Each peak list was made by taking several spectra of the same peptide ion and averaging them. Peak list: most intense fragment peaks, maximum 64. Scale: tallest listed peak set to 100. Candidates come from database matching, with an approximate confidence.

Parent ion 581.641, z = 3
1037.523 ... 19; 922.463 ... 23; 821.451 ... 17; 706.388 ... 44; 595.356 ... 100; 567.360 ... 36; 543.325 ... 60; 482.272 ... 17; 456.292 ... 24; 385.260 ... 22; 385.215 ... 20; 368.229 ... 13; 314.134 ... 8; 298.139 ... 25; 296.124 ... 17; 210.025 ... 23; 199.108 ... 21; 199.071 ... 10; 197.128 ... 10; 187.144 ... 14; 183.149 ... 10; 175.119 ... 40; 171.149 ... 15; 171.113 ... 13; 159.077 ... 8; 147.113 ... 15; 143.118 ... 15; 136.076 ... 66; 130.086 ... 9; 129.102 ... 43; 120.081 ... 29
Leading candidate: RVEPLPESEYSAPLR
Est. probability: 99%
PTMs: none
Chemical formula: C77H123N21O25
Calculated monoisotopic mass: 1741.8999 Da
Intensity explained: 69%
Backbone bonds with an ion: 8 of 14
Source protein: Phosphoglycerol transferase I (mdoB, P39401)
Organism: Escherichia coli
Residues the ladder does not order: R1-E3, P6-E7, S8-E9, A12-L14
Identified fragments: b5 595.356, imm(Y) 136.076, y5 543.325, y6 706.388, y1 175.119, a5 567.360, b2-NH3²⁺ 120.081, y4 456.292, y8 922.463, b3 385.215, b9 1037.523, b4 482.272, b7 821.451, internal PES-H2O 296.124, y3-NH3 368.229, internal SA 159.077, internal PES 314.134

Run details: This one is from Escherichia coli. The fragments were produced by HCD.